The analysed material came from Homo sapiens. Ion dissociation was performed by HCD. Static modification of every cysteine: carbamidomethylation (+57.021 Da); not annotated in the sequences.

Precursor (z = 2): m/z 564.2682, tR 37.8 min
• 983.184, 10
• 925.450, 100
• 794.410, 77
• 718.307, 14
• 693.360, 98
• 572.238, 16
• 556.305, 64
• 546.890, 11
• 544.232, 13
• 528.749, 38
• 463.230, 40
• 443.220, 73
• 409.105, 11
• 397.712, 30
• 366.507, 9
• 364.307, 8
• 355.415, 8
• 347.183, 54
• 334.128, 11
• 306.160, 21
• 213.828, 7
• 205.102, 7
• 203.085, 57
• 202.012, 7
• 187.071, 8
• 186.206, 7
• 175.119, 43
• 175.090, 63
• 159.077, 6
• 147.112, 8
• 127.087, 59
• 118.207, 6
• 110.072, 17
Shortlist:
- AMMTHLHMR	secure, 99%
Mods: none
Precursor error: +1.8 ppm
Protein: Forkhead box protein P2 (FOXP2, O15409)
Location: 404-412
Organism: Homo sapiens
Order not fixed by the main ion series: none
What each peak is: 925.450: y7 | 693.360: y5 | 794.410: y6 | 443.220: y3 | 556.305: y4 | 175.090: a2 | 203.085: b2 | 347.183: y5++ | 175.119: y1 | 463.230: y7++ | 528.749: y8++ | 397.712: y6++ | 306.160: y2 | 110.072: immonium H | 572.238: b5 | 334.128: b3